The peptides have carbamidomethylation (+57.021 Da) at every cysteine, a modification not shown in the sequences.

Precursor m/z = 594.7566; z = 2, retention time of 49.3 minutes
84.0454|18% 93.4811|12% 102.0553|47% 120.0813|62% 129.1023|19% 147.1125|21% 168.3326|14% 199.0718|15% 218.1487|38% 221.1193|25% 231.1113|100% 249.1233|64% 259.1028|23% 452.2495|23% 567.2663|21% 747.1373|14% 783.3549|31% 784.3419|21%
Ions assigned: 147.1125 [y1 +K], 218.1487 [y2 +A], 452.2495 [y4 +SF], 567.2663 [y5 +D], 783.3549 [y7 +SE], 129.1023 [y1-18], 259.1028 [b2-18], 102.0553 [a1], 249.1233 [a2], 84.0454 [E-18 immonium], 120.0813 [F immonium]
Possible identities:
- EFESEDSFAK 99%
Modifications: none; Formula: C52H73N11O21; Calculated monoisotopic mass: 1187.4982 Da; Precursor error: +0.3 ppm; From protein: Iron-compound ABC transporter, iron compound-binding protein (SPD_0915, A0A0H2ZRN8); Location: 248-257; Taxon: Streptococcus pneumoniae

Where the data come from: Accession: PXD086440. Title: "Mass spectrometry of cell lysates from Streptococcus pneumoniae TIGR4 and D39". The study covers Streptococcus pneumoniae TIGR4 and Streptococcus pneumoniae D39. enzyme=trypsin. Acquired on Q Exactive HF.